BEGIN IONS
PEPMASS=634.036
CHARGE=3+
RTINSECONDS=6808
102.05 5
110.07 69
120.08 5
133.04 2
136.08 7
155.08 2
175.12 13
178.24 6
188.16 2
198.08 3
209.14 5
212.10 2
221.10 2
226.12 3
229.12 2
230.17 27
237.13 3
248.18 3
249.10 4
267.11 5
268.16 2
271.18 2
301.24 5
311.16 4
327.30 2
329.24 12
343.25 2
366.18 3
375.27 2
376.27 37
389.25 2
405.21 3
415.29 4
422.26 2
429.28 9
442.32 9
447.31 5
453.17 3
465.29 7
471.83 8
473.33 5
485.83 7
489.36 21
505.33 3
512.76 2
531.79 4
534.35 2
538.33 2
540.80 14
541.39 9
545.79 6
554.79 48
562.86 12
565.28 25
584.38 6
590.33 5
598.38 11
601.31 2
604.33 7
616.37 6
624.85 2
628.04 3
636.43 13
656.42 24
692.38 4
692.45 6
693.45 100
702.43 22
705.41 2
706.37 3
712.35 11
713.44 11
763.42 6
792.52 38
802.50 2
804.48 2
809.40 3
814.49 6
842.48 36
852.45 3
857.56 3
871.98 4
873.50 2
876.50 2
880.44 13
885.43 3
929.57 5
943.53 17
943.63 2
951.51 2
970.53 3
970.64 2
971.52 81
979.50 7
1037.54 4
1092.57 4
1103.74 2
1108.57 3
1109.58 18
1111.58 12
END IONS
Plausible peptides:
- (+229.16)-VLVDGEEHVGFLK(+229.16) (prob. 99%)
Intensity explained: 64%; Bonds covered: 12 of 12; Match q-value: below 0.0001; Observed mass: 1899.086 Da; Order not shown by the fragments: none
Matched peaks: y1 (376.27), y2 (489.36), y3 (636.43), y4 (693.45), y5 (792.52), y6 (929.57), y6++ (465.29), b1 (329.24), b2 (442.32), b3 (541.39), b4 (656.42), b5 (713.44), b6 (842.48), b7 (971.52), b8 (1108.57), b8++ (554.79), b9++ (604.33), b11++ (706.37), b8-H2O++ (545.79), a1 (301.24), a6 (814.49), a7 (943.53), prec-H2O+++ (628.04), internal HV-CO (209.14), internal HV (237.13), internal EH-H2O (249.10), internal EH (267.11), internal EHV (366.18), internal GEEH (453.17), immonium E (102.05), immonium H (110.07), immonium F (120.08), whole tag (230.17)
Another precursor seems to contribute: (+229.16)-GYDFPAVLR, charge 2, m/z 633.86; its peaks: y1 (175.12), b3 (565.28), y6 (702.43), b4 (712.35), b5 (809.40), b6 (880.44), b7 (979.50)

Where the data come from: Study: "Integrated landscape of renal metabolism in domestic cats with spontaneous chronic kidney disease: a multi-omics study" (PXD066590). Species: Felis catus. The sample: material: kidney cortex. Peptides were generated by digestion with trypsin. The mass spectrometer was Orbitrap Fusion Lumos.